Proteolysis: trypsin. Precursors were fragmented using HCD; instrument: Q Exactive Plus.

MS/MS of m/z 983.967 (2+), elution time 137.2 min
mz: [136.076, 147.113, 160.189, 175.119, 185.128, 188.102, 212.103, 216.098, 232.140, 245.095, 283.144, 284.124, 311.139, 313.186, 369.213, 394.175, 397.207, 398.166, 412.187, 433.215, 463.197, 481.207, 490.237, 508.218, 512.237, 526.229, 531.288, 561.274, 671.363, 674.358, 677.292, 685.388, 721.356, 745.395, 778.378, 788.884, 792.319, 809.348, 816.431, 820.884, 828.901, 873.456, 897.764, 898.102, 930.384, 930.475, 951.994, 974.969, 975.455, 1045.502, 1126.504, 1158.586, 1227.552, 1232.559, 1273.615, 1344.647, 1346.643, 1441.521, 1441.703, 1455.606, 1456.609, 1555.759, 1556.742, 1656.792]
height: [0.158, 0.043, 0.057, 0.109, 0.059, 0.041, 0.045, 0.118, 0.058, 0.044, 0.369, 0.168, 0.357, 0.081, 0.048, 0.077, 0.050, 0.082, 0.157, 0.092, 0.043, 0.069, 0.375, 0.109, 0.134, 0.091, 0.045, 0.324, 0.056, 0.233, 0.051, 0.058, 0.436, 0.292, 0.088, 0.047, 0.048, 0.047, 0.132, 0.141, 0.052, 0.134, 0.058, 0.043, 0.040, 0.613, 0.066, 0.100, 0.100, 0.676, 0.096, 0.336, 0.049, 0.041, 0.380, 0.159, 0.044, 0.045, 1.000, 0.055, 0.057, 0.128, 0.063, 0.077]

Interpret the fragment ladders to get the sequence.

The precursor at m/z 983.967, charge 2+, has a neutral mass of 1965.919 Da.

y ions: C-terminus first, starting mass water plus a proton (19.018):
y1 175.119: +156.101 = R
y2 232.140: +57.021 = G
y(n) 433.215: +201.075 = a gap that may be N + S (this step gives no order)
y(n) 490.237: +57.022 = G
y(n) 561.274: +71.037 = A
y(n) 674.358: +113.084 = L/I
y(n) 745.395: +71.037 = A
y(n) 816.431: +71.036 = A
y(n) 873.456: +57.025 = G
y(n) 930.475: +57.019 = G
y(n) 1045.502: +115.027 = D
y(n) 1158.586: +113.084 = L/I
y(n) 1273.615: +115.029 = D
y(n) 1344.647: +71.032 = A
y(n) 1441.703: +97.056 = P
y(n) 1555.759: +114.056 = N
y(n) 1656.792: +101.033 = T
Remainder from the last y ion to MH+: 310.13 = a gap that may be F + Y (this step gives no order)

b series, read from the N-terminus, beginning at a proton (1.007):
b2 311.139: +310.132 = a gap that may be F + Y (this step gives no order)
b3 412.187: +101.048 = T
b4 526.229: +114.042 = N
b(n) 809.348: +283.119 = a gap that may be P + W (this step gives no order)

These steps get as far as {310.132}TNPADLDGGAALAG{201.075}GR, leaving the gaps open. Any L could be I.

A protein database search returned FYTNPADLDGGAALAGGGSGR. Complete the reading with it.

310.132 = FY (calculated 310.132)
201.075 = GGS (calculated 201.075)
Its calculated mass is 1965.918 Da, and the precursor gives 1965.919.

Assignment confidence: 99%
Annotation:
- y1 +R, 175.119
- y2 +G, 232.140
- y5 +GGS, 433.215
- y6 +G, 490.237
- y7 +A, 561.274
- y8 +L, 674.358
- y9 +A, 745.395
- y10 +A, 816.431
- y11 +G, 873.456
- y12 +G, 930.475
- y13 +D, 1045.502
- y14 +L, 1158.586
- y15 +D, 1273.615
- y16 +A, 1344.647
- y17 +P, 1441.703
- y17^2+, 721.356
- y18 +N, 1555.759
- y18^2+, 778.378
- y19 +T, 1656.792
- y19^2+, 828.901
- b2 +FY, 311.139
- b3 +T, 412.187
- b4 +N, 526.229
- b7 +PAD, 809.348
- b3-H2O, 394.175
- b4-H2O, 508.218
- b6-NH3, 677.292
- b7-NH3, 792.319
- a2, 283.144
- precursor-H2O^2+, 974.969
- precursor-NH3^2+, 975.455
- AL internal, 185.128
- TN-CO internal, 188.102
- NP internal, 212.103
- TN internal, 216.098
- PAD internal, 284.124
- GAAL internal, 313.186
- PADL internal, 397.207
- NPAD internal, 398.166
- PADLD internal, 512.237
- imm. Y, 136.076